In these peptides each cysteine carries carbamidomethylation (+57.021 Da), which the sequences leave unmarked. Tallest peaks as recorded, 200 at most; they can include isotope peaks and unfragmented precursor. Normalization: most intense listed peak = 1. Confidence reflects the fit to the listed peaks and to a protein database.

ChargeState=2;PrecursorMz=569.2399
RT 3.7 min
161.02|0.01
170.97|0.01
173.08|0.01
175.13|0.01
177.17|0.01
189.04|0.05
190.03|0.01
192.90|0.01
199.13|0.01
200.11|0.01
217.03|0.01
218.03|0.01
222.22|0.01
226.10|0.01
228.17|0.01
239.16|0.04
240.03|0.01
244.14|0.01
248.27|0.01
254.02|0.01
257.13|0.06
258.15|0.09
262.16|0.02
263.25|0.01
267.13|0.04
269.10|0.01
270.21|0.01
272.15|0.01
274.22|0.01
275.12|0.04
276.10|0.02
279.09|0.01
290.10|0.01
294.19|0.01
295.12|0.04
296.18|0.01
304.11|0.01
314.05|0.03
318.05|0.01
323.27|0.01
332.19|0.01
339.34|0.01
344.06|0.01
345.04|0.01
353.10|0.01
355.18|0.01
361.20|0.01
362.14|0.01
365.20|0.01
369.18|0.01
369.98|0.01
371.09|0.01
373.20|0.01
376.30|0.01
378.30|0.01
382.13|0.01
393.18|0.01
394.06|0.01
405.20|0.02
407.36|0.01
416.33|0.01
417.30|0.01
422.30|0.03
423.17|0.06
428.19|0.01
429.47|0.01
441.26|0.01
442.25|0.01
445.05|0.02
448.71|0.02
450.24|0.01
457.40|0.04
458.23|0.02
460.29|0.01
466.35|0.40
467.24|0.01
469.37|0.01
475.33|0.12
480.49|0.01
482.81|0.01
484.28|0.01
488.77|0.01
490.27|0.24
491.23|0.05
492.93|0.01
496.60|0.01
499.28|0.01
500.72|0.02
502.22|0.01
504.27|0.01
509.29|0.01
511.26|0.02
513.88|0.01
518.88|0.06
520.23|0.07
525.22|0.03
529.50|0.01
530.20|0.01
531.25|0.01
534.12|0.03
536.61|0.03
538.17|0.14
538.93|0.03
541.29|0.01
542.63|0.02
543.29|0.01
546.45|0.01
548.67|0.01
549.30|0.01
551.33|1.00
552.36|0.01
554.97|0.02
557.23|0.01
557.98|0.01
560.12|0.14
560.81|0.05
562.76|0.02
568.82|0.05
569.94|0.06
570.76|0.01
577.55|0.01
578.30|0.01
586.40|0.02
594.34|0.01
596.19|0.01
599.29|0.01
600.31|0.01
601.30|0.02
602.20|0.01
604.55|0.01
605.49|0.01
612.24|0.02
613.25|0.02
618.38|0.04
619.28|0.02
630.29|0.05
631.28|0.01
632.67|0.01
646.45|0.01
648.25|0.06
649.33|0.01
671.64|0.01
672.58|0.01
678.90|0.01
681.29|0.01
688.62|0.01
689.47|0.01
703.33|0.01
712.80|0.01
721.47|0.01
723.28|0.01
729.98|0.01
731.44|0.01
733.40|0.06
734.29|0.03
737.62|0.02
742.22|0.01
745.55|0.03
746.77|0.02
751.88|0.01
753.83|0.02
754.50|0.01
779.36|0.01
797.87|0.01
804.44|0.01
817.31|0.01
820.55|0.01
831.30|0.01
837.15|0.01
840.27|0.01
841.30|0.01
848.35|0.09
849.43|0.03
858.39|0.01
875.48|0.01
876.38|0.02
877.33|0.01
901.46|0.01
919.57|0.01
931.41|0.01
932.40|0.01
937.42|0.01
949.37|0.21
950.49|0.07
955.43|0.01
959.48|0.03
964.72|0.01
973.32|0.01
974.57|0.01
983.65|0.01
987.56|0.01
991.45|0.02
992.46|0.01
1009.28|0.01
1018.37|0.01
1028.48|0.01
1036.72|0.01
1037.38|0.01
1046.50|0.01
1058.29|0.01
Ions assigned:
m/z 490.27: y4
m/z 618.38: y5
m/z 733.40: y6
m/z 848.35: y7
m/z 949.37: y8
m/z 475.33: y8^2
m/z 518.88: y9^2
m/z 189.04: b2
m/z 520.23: b5
m/z 648.25: b6
m/z 466.35: y8-H2O^2
m/z 630.29: b6-H2O
m/z 560.12: parent-H2O^2
m/z 491.23: y4 isotope
m/z 619.28: y5 isotope
m/z 631.28: b6-H2O isotope
m/z 649.33: b6 isotope
m/z 734.29: y6 isotope
m/z 849.43: y7 isotope
m/z 950.49: y8 isotope
Sequences that fit:
1. TSTDDQPMDK (confidence 99%)
Theoretical neutral mass: 1136.4656 Da; Intensity explained: 37%; Protein: Uncharacterized protein (Tb05.26K5.220, Q57ZW9)

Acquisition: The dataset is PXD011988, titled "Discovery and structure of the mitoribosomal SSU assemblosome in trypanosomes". Sample organism: Trypanosoma brucei brucei TREU927. Recorded for this sample: strain: TREU927; material: affinity-purified mitoribosomal small subunit assembly intermediate. The proteins were cleaved with trypsin. Source instrument: LTQ Orbitrap Elite. Fragment m/z values are accurate only to about 0.5.